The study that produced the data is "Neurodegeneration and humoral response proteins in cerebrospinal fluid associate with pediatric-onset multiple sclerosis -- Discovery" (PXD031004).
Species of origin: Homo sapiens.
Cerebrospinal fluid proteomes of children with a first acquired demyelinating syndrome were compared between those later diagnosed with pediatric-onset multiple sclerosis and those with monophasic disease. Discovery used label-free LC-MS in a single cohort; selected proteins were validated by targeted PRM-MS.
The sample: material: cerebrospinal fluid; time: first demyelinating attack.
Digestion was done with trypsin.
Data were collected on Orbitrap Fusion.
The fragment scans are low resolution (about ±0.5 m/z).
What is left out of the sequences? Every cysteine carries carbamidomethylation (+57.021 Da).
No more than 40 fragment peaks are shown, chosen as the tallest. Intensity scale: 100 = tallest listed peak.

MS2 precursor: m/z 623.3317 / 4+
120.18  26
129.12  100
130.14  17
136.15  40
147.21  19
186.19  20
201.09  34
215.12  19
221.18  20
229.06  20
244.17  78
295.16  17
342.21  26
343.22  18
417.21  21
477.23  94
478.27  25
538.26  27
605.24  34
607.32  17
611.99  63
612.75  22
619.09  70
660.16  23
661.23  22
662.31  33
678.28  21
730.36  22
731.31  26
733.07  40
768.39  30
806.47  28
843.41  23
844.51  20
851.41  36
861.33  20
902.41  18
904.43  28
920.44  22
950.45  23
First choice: EPAHLMSLFGGKPMIIYKGGTSR
Certainty: strong, 90%
Molecular formula: C112H180N30O30S2
Mass error: +2.2 ppm
Share of listed intensity explained: 41%
Protein match: Gelsolin (GSN, P06396)
Position in protein: 531-553
Organism: Homo sapiens
Neutral mass: 2489.298 Da
Matched peaks: 477.23 = y5+, 605.24 = y6+, 768.39 = y7+, 611.99 = y11++, 733.07 = y14++, 806.47 = y15++, 538.26 = y15+++, 417.21 = b4-H2O+, 861.33 = b8-H2O+, 619.09 = parent-H2O++++, 120.18 = F immonium, 136.15 = Y immonium, 478.27 = y5+ isotope